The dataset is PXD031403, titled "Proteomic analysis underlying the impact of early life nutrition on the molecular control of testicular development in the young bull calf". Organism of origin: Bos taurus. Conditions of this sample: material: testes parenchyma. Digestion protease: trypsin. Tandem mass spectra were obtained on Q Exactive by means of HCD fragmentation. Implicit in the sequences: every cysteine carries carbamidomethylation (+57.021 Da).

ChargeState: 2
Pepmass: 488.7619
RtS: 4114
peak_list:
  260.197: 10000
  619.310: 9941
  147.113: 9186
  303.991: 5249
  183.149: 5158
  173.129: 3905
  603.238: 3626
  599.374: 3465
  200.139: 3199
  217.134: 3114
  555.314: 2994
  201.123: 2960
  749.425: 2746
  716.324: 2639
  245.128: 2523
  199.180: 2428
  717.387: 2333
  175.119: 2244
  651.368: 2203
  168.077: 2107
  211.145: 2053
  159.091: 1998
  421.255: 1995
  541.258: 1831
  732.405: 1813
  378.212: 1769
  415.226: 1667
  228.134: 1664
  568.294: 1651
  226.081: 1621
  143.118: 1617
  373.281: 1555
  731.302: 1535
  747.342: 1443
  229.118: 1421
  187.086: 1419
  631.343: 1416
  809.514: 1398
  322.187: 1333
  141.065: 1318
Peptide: FPLPDM[Oxidation]LK
Match confidence: secure, 98%
Competing matches: none
Mods: oxidation on M6 | Chemical formula: C46H73N9O12S | Calculated monoisotopic mass: 975.5099 Da | Matched intensity: 34% | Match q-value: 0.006
Fragment annotation: {"147.113": "y1", "217.134": "a2", "245.128": "b2", "260.197": "y2", "415.226": "y7(2+)", "555.314": "y5-CH4SO", "619.310": "y5"}